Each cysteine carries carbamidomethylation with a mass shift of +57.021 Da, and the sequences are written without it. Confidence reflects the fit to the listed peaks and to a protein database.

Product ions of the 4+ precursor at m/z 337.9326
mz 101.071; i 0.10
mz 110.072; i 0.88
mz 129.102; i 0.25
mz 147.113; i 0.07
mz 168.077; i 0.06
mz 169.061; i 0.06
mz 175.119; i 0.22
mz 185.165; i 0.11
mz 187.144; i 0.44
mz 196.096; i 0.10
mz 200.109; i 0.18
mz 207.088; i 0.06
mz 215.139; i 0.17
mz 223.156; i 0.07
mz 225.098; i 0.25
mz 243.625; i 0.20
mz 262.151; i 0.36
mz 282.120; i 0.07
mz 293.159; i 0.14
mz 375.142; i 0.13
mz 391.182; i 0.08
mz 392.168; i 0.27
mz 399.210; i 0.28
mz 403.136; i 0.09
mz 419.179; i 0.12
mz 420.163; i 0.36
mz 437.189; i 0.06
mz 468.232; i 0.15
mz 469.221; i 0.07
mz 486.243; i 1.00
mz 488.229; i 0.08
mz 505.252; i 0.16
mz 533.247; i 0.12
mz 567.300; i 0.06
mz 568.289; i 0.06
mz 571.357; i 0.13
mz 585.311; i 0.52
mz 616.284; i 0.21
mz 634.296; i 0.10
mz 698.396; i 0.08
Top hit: QGNHITLVSHSR
Certainty: 0.99
Other possibilities: n/a
Modifications: none
Elemental formula: C56H93N21O18
Monoisotopic mass: 1347.7007 Da
Error: +0.4 ppm
Matched intensity: 77%
Cleavages seen: 7 of 11
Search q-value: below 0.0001
Precursor neutral mass: 1347.701 Da
Stretches of unproven order: Q1-H4, I5-T6
Interpreted peaks:
mz 101.071; i 0.10; annotation a1
mz 110.072; i 0.88; annotation imm. H
mz 129.102; i 0.25; annotation unknown
mz 147.113; i 0.07; annotation unknown
mz 168.077; i 0.06; annotation b2-H2O
mz 169.061; i 0.06; annotation b2-NH3
mz 175.119; i 0.22; annotation y1
mz 185.165; i 0.11; annotation unknown
mz 187.144; i 0.44; annotation IT-CO internal
mz 196.096; i 0.10; annotation unknown
mz 200.109; i 0.18; annotation y3²⁺
mz 207.088; i 0.06; annotation SH-H2O internal
mz 215.139; i 0.17; annotation IT internal
mz 223.156; i 0.07; annotation unknown
mz 225.098; i 0.25; annotation SH internal
mz 243.625; i 0.20; annotation y4²⁺
mz 262.151; i 0.36; annotation y2
mz 282.120; i 0.07; annotation b3-H2O
mz 293.159; i 0.14; annotation y5²⁺
mz 375.142; i 0.13; annotation unknown
mz 391.182; i 0.08; annotation unknown
mz 392.168; i 0.27; annotation unknown
mz 399.210; i 0.28; annotation y3
mz 403.136; i 0.09; annotation unknown
mz 419.179; i 0.12; annotation b4-H2O
mz 420.163; i 0.36; annotation b4-NH3
mz 437.189; i 0.06; annotation b4
mz 468.232; i 0.15; annotation y4-H2O
mz 469.221; i 0.07; annotation unknown
mz 486.243; i 1.00; annotation y4
mz 488.229; i 0.08; annotation unknown
mz 505.252; i 0.16; annotation unknown
mz 533.247; i 0.12; annotation b5-NH3
mz 567.300; i 0.06; annotation y5-H2O
mz 568.289; i 0.06; annotation y5-NH3
mz 571.357; i 0.13; annotation unknown
mz 585.311; i 0.52; annotation y5
mz 616.284; i 0.21; annotation unknown
mz 634.296; i 0.10; annotation b6-NH3
mz 698.396; i 0.08; annotation y6

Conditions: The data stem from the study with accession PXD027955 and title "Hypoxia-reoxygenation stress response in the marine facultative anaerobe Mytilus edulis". Sample origin: Mytilus edulis. Sample conditions: material: digestive gland mitochondria; extract: phosphoprotein enrichment; treatment: normoxic control. Digestion of the proteins employed trypsin. Instrument: Q Exactive.